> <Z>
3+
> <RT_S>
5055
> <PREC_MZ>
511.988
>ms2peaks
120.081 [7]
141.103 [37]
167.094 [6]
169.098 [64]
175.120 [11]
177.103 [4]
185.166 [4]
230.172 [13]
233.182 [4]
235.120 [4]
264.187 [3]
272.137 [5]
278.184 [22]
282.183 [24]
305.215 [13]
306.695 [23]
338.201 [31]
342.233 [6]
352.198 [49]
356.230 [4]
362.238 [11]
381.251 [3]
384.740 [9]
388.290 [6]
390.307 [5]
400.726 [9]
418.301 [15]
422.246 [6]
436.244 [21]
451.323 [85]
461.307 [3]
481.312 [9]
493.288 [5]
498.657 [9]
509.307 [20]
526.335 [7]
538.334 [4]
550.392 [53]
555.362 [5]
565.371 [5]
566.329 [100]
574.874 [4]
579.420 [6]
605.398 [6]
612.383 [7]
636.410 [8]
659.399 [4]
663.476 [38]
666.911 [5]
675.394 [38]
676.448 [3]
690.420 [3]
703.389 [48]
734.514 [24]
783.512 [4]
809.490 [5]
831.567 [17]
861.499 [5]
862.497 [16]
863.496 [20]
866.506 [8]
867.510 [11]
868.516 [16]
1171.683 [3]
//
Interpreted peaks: 451.323 -> y1; 550.392 -> y2; 663.476 -> y3; 734.514 -> y4; 831.567 -> y5; 362.238 -> b1; 509.307 -> b2; 566.329 -> b3; 703.389 -> b4; 352.198 -> b4²⁺; 400.726 -> b5²⁺; 436.244 -> b6²⁺; 481.312 -> a2; 538.334 -> a3; 675.394 -> a4; 141.103 -> internal PA-CO; 169.098 -> internal PA; 235.120 -> internal HP; 282.183 -> internal PAL; 381.251 -> internal PALV; 120.081 -> imm F; 305.215 -> whole tag
Top hit: [TMTpro]-GFGHPALVK[TMTpro], probability 0.99
PTMs: a TMTpro tag on the N-terminus and a TMTpro tag on K9 | Theoretical neutral mass: 1532.9324 Da | Matched intensity: 66% | Cleavages seen: 8 of 8 | Organism: Mus musculus | Neutral mass: 1532.942 Da

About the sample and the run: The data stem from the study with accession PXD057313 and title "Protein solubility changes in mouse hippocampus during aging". The sample was taken from Mus musculus. Conditions of this sample: run type: fraction series; material: hippocampus; fraction: 20. Proteolysis: trypsin. Acquired on Orbitrap Exploris 480 with HCD.